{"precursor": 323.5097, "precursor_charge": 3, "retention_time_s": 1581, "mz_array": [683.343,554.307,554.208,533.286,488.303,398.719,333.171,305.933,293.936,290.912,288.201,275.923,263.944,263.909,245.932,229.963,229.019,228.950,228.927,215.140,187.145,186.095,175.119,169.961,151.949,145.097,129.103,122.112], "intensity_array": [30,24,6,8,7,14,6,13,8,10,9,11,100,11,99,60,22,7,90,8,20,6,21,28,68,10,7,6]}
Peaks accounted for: {"175.12": "y1", "288.20": "y2", "554.31": "y4", "683.34": "y5", "398.72": "y6 2+", "333.17": "y5-H2O 2+", "145.10": "a2"}
Peptide matches: {"ATLEEHLR": "very strong, 99%"}
Modified residues: none | Molecular formula: C41H69N13O14 | Mass error: -1.5 ppm | Explained intensity: 16% | Backbone bonds with an ion: 5 of 7 | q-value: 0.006 | Taxon: Homo sapiens | Stretches of unproven order: A1-T2, E5-H6

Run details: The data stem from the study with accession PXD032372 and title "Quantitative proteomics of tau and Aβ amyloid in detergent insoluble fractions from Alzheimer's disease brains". Organism(s): Homo sapiens. 1% sarkosyl extraction of frontal cortex, 100,000g pellet, trypsin or Lys-N digestion, stable isotope labelled standards, label-free LC-MS/MS on Orbitrap. The sample: material: frontal cortex; clinical group: Alzheimer's disease. Digest: trypsin. How were the spectra acquired? On Orbitrap Eclipse, using HCD.